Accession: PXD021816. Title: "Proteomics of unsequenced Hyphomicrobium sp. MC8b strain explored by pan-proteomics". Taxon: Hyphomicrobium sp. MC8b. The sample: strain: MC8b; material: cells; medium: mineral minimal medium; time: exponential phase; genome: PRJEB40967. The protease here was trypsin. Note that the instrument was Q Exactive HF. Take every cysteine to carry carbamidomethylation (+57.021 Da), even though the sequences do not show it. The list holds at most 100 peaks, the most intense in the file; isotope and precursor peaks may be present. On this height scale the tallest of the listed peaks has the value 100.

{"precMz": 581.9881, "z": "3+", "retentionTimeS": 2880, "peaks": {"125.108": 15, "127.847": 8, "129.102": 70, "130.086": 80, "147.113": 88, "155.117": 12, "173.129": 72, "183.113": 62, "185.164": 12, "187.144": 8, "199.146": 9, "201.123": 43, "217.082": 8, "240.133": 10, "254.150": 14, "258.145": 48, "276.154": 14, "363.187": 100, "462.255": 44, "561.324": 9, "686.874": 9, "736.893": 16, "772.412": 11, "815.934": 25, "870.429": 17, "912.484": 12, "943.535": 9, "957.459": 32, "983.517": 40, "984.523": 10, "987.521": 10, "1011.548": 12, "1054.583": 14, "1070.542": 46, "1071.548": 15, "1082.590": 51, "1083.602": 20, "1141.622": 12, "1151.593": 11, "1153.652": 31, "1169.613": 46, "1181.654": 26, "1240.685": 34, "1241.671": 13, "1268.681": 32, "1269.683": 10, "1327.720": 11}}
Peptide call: no confident match
Measured neutral mass: 1742.942 Da